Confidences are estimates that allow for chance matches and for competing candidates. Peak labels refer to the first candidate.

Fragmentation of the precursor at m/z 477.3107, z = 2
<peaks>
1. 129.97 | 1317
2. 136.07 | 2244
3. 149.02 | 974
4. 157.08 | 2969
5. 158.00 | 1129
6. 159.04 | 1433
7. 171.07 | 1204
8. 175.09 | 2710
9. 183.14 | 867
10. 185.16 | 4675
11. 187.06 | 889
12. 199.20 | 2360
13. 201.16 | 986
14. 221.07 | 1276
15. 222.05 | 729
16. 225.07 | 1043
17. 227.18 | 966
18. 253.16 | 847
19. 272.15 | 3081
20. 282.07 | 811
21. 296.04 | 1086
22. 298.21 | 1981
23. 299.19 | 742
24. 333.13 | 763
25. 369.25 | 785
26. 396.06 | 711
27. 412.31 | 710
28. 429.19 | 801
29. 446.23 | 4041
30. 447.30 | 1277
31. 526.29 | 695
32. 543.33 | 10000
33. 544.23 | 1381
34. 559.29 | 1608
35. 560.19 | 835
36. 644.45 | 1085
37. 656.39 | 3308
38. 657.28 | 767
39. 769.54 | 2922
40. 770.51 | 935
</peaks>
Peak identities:
175.09  y1
446.23  y4
543.33  y5
272.15  y5^2
656.39  y6
769.54  y7
185.16  b2
298.21  b3
526.29  y5-NH3
157.08  a2 or y1-H2O
447.30  y4 iso1
544.23  y5 iso1
657.28  y6 iso1
770.51  y7 iso1
Best match: ALILPTLGR
Est. probability: 99%
Formula: C44H80N12O11 | Mass error: -0.1 ppm | Neutral mass: 952.607 Da | Stretches of unproven order: A1-L2, T6-G8

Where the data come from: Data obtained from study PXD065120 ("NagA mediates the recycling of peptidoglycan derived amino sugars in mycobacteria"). The sample analysed here came from Mycolicibacterium smegmatis. The sample: material: whole cells; medium: Middlebrook 7H9; time: mid-exponential phase (OD600 0.8); genotype: nagA deletion mutant. Protein digestion was performed with trypsin. Measured on Orbitrap Fusion. MS2 resolution: low (0.5 m/z tolerance).